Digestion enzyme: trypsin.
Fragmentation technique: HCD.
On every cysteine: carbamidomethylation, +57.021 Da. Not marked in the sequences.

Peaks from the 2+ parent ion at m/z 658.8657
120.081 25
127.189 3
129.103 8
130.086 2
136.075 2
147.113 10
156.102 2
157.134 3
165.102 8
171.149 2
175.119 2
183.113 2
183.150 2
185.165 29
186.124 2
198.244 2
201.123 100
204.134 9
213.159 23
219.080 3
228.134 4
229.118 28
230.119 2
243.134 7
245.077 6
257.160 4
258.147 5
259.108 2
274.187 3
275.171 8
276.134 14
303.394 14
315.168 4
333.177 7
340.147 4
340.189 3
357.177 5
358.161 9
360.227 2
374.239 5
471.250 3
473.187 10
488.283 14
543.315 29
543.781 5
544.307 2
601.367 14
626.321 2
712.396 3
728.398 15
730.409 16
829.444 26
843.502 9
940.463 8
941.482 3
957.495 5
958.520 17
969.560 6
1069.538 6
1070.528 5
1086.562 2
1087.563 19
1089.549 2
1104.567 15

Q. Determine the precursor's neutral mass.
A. In daltons, 1315.717, from (m/z − 1.00728) × 2.

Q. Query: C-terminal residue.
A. K (lysine).

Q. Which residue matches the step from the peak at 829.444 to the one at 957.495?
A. A residue mass of 128.059, that of glutamine (Q), matches the observed gap of 128.051.

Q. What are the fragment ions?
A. Imm-F at 120.081 | y1-18 at 129.103 | y1-17 at 130.086 | y1 at 147.113 | a2 at 185.165 | y2-18 at 186.124 | y2 at 204.134 | b2 at 213.159 | int(IE) at 243.134 | int(FQ) at 276.134 | y3-18 at 315.168 | y3 at 333.177 | int(PIE) at 340.189 | b3 at 360.227 | b4 at 488.283 | y5 at 543.315 | y10-18^2+ at 543.781 | y7 at 728.398 | y8 at 829.444 | y9 at 957.495 | y10-18 at 1086.562 | y10 at 1104.567

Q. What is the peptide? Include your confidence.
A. LVFQTGQPIEGK
Match confidence: 99%
Could also be: none found

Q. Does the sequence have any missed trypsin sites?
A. Count: 0.

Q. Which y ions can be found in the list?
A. y1, y2, y3, y5, y7, y8, y9 and y10.

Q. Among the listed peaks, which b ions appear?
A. b2, b3 and b4.